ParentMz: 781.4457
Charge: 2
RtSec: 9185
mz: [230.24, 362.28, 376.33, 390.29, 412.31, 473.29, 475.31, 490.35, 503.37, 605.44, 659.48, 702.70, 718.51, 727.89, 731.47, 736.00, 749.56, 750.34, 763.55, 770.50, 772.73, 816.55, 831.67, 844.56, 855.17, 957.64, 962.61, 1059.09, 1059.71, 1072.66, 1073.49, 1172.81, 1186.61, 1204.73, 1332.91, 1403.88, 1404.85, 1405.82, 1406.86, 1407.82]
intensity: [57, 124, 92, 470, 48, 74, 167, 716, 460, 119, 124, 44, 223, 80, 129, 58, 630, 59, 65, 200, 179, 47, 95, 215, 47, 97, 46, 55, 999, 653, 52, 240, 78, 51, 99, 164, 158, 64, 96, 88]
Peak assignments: 376.33 is y1, 490.35 is y2, 605.44 is y3, 718.51 is y4, 831.67 is y5, 962.61 is y6, 1059.71 is y7, 1172.81 is y8, 390.29 is b1, 503.37 is b2, 731.47 is b4, 844.56 is b5, 957.64 is b6, 1072.66 is b7, 1186.61 is b8, 362.28 is a1, 475.31 is a2, 816.55 is a5, 772.73 is p-H2O 2+, 1073.49 is b7 iso1
Candidate: (+229.16)-C(+57.02)LPMILDNK(+229.16), high
Formula: C63[13C]8H122N14[15N]2O18S2
Bonds covered: 8 of 8
From protein: Condensin-2 complex subunit G2 (NCAPG2, Q86XI2)
Position in protein: 443-451
Species: Homo sapiens

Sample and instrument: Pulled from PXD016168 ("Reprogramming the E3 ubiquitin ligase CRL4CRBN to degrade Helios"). This one is from Homo sapiens. The sample: run type: fraction series; strain: Jurkat; material: cells; health: T-cell acute lymphoblastic leukemia cell line; time: 4 hours; tmt channels: vehicle (DMSO) x3, ALV1 1 µM, ALV2 1 µM; fraction: 20. The proteins were cleaved with trypsin. Fragmentation by CID; spectra measured on Orbitrap Fusion Lumos. MS2 resolution: low (0.5 m/z tolerance).